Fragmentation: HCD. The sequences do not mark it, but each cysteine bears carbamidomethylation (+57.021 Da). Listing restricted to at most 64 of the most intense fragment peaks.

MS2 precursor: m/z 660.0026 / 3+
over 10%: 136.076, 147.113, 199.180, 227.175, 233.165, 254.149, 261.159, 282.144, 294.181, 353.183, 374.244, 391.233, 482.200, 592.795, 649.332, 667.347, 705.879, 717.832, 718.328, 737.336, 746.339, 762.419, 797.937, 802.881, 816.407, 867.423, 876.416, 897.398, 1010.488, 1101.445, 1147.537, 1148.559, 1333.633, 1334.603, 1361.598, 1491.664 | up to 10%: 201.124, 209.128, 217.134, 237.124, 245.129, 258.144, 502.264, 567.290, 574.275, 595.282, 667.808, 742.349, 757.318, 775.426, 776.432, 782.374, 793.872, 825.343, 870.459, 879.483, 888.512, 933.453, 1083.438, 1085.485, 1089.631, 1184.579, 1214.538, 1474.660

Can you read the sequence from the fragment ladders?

The uncharged mass of the precursor at m/z 660.0026 (3+) is 1976.986 Da.

Series: y; read from: C-terminus; start: water plus a proton (19.018):
y1 147.113: +128.095 = K
y2 294.181: +147.068 = F
y3 391.233: +97.052 = P
y5 667.347: +276.114 = a gap (could be E + F, in either order)
y6 782.374: +115.027 = D
y7 897.398: +115.024 = D
y8 1010.488: +113.090 = L/I
y9 1147.537: +137.049 = H
y? 1491.664: +344.127 = an unassigned stretch
How far from the last y ion to MH+? 486.33 = an unassigned stretch

b ladder (N-terminus first), start = proton (1.007):
b2 227.175: +226.168 = maybe L/I + L/I
b3 374.244: +147.069 = F

Joining the ladders at b 374.244 and y 1491.664: 113.09 = L/I

Putting the steps together: <226.168>FL<344.127>HLDD<276.114>PFK. This is not a full sequence. L stands for leucine or isoleucine, which have the same mass.

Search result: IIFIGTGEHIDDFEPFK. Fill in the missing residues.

The gap of 226.168 is II, calculated 226.168.
The gap of 344.127 is GTGE, calculated 344.133.
The gap of 276.114 is FE, calculated 276.111.
Total: 1976.988 Da calculated, 1976.986 Da from the precursor.

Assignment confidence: high, 99%
Interpreted peaks:
- 147.113: y1+
- 294.181: y2+
- 391.233: y3+
- 667.347: y5+
- 782.374: y6+
- 897.398: y7+
- 1010.488: y8+
- 1147.537: y9+
- 574.275: y9++
- 717.832: y12++
- 1491.664: y13+
- 746.339: y13++
- 802.881: y14++
- 876.416: y15++
- 227.175: b2+
- 374.244: b3+
- 502.264: y4-H2O+
- 649.332: y5-H2O+
- 1474.660: y13-NH3+
- 737.336: y13-H2O++
- 793.872: y14-H2O++
- 199.180: a2+
- 217.134: int PF-CO
- 233.165: int IF-CO
- 245.129: int PF
- 261.159: int IF
- 718.328: y12++ iso1